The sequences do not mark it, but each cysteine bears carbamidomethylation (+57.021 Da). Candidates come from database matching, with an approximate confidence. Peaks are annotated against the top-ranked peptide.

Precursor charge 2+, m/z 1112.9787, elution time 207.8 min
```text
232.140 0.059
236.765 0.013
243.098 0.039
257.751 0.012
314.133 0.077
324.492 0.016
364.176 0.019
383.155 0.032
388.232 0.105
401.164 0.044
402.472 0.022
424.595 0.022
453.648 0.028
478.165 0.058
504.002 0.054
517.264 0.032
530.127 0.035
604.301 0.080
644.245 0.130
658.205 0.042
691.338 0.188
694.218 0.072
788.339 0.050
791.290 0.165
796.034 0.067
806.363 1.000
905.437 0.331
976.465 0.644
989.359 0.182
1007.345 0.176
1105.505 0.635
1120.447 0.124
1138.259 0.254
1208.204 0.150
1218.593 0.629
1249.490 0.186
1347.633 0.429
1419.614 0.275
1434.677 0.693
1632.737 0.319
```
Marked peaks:
232.140 → y2
243.098 → b2
314.133 → b3
383.155 → b4-H2O
388.232 → y4
401.164 → b4
517.264 → y5
604.301 → y6
644.245 → b6
691.338 → y7
788.339 → y8-H2O
791.290 → b7
806.363 → y8
905.437 → y9
976.465 → y10
989.359 → b9-H2O
1007.345 → b9
1105.505 → y11
1120.447 → b10
1218.593 → y12
1249.490 → b11
1347.633 → y13
1419.614 → b13
1434.677 → y14
1632.737 → y16-CH4SO
Matches:
- (ac)-AEASQDM(ox)SELEAVDSSEGVGR | almost certain, 99%
PTMs: acetylation on the N-terminus and oxidation on M7 | Elemental formula: C87H141N25O41S | Theoretical neutral mass: 2223.9438 Da | Matched intensity: 88% | Bonds covered: 16 of 20 | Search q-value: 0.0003 | Source protein: NTF2 domain-containing protein (LOC112295538, A0A2K1L3U7) | Protein positions: 2-22 | Neutral mass: 2223.943 Da | Residues the ladder does not order: A1-E2, Q5-D6, G18-V19, G20-R21

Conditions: The sample originates from Physcomitrium patens. Peptides were produced with trypsin as the protease. Instrument: LTQ Orbitrap Velos.